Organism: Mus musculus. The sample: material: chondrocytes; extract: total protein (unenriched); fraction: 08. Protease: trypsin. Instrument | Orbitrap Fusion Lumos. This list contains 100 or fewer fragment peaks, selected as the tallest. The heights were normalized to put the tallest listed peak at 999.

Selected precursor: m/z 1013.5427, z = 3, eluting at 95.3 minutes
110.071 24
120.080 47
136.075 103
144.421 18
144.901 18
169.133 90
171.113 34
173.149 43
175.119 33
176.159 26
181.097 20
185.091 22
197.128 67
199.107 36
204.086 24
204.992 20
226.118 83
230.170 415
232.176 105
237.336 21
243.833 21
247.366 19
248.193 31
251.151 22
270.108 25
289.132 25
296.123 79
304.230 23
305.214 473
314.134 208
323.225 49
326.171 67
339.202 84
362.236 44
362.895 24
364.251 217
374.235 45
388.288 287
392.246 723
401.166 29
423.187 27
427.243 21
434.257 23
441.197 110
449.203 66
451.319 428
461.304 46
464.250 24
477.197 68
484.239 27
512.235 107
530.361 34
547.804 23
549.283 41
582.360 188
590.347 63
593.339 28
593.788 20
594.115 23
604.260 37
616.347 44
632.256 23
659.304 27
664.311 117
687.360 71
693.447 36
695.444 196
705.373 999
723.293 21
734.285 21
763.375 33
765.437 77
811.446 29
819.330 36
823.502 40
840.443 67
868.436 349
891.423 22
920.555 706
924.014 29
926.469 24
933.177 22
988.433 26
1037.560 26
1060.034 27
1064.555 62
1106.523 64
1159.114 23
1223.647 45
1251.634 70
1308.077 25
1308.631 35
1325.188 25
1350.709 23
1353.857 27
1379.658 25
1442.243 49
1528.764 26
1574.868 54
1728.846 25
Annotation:
- 451.32: y1+
- 582.36: y2+
- 695.44: y3+
- 823.50: y4+
- 920.56: y5+
- 1037.56: y12++
- 392.25: b1+
- 590.35: b3+
- 705.37: b4+
- 868.44: b5+
- 1064.56: b7+
- 1308.63: b9+
- 1379.66: b10+
- 1060.03: b13++
- 1159.11: y14-NH3++
- 687.36: b4-H2O+
- 364.25: a1+
- 461.30: a2+
- 840.44: a5+
- 169.13: PV-CO internal
- 171.11: PT-CO internal
- 181.10: PT-H2O internal
- 197.13: PV internal
- 199.11: PT internal
- 226.12: PQ internal
- 296.12: PTD-H2O internal
- 314.13: PTD internal
- 326.17: PVE internal
- 339.20: PQL internal
- 441.20: PVED internal
- 477.20: PTDY internal
- 512.24: PVEDA internal
- 530.36: K[TMTpro]P internal
- 593.34: C[Carbamidomethyl]K[TMTpro] internal
- 659.30: PVEDAF internal
- 811.45: AFC[Carbamidomethyl]K[TMTpro] internal
- 120.08: immonium F
- 136.08: immonium Y
- 305.21: tag ion
ID: [TMTpro]-SPTDYPVEDAFC[Carbamidomethyl]K[TMTpro]PQLMK[TMTpro] (99%)
Chemical formula: C118[13C]21H219N25[15N]6O39S2
Precursor error: -0.4 ppm
Explained intensity: 69%
Cleavages seen: 13 of 17
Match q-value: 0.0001
Source protein: Retinoic acid-induced protein 3 (Gprc5a, Q8BHL4)
Taxon: Mus musculus
Precursor neutral mass: 3037.606 Da